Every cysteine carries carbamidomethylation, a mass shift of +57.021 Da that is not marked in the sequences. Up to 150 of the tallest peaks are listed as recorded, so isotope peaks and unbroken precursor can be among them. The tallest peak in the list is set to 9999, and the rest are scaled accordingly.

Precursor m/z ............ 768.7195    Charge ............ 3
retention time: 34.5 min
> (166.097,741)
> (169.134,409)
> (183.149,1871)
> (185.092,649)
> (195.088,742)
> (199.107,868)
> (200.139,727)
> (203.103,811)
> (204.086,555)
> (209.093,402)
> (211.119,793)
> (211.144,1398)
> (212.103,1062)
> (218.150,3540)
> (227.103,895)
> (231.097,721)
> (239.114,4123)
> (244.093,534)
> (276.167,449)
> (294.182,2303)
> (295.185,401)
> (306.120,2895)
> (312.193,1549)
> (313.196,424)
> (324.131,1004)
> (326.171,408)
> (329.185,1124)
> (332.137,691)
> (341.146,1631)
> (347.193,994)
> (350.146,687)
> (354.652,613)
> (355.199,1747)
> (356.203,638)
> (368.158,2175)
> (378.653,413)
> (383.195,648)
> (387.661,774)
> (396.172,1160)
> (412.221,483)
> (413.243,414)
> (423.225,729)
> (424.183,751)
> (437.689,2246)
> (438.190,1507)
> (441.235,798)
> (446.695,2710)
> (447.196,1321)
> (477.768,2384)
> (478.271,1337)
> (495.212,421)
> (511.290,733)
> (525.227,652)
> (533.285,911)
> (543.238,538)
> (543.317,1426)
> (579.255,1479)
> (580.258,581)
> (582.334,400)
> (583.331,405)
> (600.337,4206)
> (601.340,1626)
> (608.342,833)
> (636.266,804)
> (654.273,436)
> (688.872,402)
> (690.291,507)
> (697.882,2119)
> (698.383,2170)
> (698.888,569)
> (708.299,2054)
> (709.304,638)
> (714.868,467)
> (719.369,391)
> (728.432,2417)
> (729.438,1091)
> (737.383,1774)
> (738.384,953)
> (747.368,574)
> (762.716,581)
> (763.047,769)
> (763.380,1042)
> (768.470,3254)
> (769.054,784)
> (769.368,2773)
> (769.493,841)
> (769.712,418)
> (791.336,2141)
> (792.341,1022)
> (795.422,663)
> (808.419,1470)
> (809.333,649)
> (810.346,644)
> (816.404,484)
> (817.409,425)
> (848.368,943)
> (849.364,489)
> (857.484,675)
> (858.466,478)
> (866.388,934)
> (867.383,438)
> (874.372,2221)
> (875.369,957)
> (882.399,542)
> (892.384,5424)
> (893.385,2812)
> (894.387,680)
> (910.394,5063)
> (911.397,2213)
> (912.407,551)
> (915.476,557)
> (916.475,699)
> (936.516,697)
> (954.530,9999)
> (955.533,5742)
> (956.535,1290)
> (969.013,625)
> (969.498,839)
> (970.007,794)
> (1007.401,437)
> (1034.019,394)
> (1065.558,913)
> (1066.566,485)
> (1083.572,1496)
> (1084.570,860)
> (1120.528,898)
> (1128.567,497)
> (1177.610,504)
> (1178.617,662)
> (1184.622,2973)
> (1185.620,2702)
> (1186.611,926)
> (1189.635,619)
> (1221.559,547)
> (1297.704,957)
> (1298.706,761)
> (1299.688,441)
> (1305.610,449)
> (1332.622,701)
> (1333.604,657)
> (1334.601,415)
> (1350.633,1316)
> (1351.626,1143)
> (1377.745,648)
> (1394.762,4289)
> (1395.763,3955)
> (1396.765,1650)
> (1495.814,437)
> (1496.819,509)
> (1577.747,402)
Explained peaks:
218.150  y2 +AK
347.193  y3 +E
543.317  y5 +PV
600.337  y6 +G
728.432  y7 +K
857.484  y8 +E
954.530  y9 +P
477.768  y9 2+
1083.572  y10 +E
1184.622  y11 +T
1297.704  y12 +L
1394.762  y13 +P
697.882  y13 2+
1495.814  y14 +T
969.013  y18 2+
239.114  b2 +HT
368.158  b3 +E
579.255  b5 +PN
708.299  b6 +E
354.652  b6 2+
910.394  b8 +TT
1120.528  b10 +PL
1350.633  b12 +TE
200.139  y2-H2O
329.185  y3-H2O
582.334  y6-H2O
936.516  y9-H2O
1065.558  y10-H2O
533.285  y10-H2O 2+
1377.745  y13-NH3
688.872  y13-H2O 2+
350.146  b3-H2O
690.291  b6-H2O
791.336  b7-H2O
396.172  b7-H2O 2+
892.384  b8-H2O
446.695  b8-H2O 2+
1332.622  b12-H2O
1333.604  b12-NH3
211.119  a2
882.399  a8
762.716  precursor-H2O 3+
183.149  int PL-CO
185.092  int TT-H2O
199.107  int TP
203.103  int TT
209.093  int EP-H2O
211.144  int PL
212.103  int PN
227.103  int EP
231.097  int TE
244.093  int NE
294.182  int TPL-H2O
312.193  int TPL
326.171  int PVE
341.146  int EPN
355.199  int PEK
383.195  int GPVE
412.221  int PEKG
413.243  int TTPL
441.235  int PLTE
608.342  int PEKGPV
295.185  int TPL-H2O isotope
313.196  int TPL isotope
356.203  int PEK isotope
447.196  b8-H2O 2+ isotope
478.271  y9 2+ isotope
580.258  b5 isotope
601.340  y6 isotope
698.383  y13 2+ isotope
698.888  y13 2+ 2nd isotope
709.304  b6 isotope
729.438  y7 isotope
763.047  precursor-H2O 3+ isotope
763.380  precursor-H2O 3+ 2nd isotope
792.341  b7-H2O isotope
893.385  b8-H2O isotope
894.387  b8-H2O 2nd isotope
911.397  b8 isotope
912.407  b8 2nd isotope
955.533  y9 isotope
956.535  y9 2nd isotope
1066.566  y10-H2O isotope
1084.570  y10 isotope
1185.620  y11 isotope
1298.706  y12 isotope
1334.601  b12-NH3 isotope
1351.626  b12 isotope
1395.763  y13 isotope
1396.765  y13 2nd isotope
1496.819  y14 isotope
Candidate: HTEPNETTPLTEPEKGPVEAK, probability 99%
Mods: none; Calculated monoisotopic mass: 2303.1281 Da; Error: +3.7 ppm; Bond coverage: 16 of 20; Protein match: Neural cell adhesion molecule 1 (NCAM1, A0A6J2BWW0); Protein's organism: Zalophus californianus; Measured neutral mass: 2303.137 Da; Order taken from the database: H1-T2, P4-N5, P17-V18, A20-K21

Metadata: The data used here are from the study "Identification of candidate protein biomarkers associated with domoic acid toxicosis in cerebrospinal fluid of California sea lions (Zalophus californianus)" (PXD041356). The sample was sourced from Zalophus californianus. Proteomics of cerebrospinal fluid from stranded California sea lions to find candidate biomarkers of domoic acid toxicosis. Animals were grouped as acute toxicosis (n=8), chronic toxicosis (n=19) or no toxicosis (n=13), with 40 post-mortem CSF samples analysed label-free. Recorded for this sample: material: cerebrospinal fluid; setting: stranded animals in rehabilitation, collected post-mortem. Protease for the digest: trypsin. Instrument: Orbitrap Fusion Lumos.